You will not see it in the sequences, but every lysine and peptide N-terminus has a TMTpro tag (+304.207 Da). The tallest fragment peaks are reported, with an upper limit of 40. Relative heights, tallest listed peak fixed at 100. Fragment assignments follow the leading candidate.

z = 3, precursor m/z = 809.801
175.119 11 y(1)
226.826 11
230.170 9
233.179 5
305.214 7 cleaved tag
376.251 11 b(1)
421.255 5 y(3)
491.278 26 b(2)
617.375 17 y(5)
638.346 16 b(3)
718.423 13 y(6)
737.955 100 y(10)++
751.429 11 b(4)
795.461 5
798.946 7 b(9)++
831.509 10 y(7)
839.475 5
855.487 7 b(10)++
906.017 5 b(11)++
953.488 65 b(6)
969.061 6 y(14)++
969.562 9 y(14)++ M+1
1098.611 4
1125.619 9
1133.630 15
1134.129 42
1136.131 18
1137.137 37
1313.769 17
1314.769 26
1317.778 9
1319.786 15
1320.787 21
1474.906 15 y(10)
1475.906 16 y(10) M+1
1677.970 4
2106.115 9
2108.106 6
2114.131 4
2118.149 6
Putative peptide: ADFLSDPNKITPVFVR (confidence 99%)
Elemental formula: C100[13C]14H181N23[15N]4O30
Calculated mass: 2426.3819 Da
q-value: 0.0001
Neutral mass: 2426.381 Da

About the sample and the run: Proteins were cut into peptides with trypsin. Run on Orbitrap Fusion Lumos.